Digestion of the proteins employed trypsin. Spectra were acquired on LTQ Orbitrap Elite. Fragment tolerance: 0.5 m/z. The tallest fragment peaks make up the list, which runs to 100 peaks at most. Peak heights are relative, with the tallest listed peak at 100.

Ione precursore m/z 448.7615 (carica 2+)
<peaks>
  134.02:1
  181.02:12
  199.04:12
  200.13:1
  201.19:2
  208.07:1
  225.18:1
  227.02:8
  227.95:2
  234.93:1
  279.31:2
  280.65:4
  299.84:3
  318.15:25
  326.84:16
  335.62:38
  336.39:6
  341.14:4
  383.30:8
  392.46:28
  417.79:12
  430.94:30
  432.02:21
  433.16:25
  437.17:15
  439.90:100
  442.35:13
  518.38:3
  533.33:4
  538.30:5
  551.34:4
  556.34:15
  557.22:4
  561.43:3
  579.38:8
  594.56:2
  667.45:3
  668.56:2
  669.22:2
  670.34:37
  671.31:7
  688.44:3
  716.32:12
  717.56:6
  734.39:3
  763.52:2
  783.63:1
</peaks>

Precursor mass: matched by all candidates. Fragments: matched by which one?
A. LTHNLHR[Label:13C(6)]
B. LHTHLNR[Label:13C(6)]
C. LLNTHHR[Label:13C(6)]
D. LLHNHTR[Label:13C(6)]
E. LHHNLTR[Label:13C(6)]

C fits best.

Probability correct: 99%
Labelled peaks: 181.02 y1 | 199.04 a2 | 227.02 b2 | 318.15 y2 | 326.84 y5-H2O++ | 335.62 y5++ | 341.14 b3 | 392.46 y6++ | 437.17 y3-H2O | 439.90 parent-H2O++ | 442.35 b4 | 538.30 y4-H2O | 551.34 a5 | 556.34 y4 | 557.22 y4 isotope | 561.43 b5-H2O | 579.38 b5 | 670.34 y5 | 671.31 y5 isotope | 688.44 a6 | 716.32 b6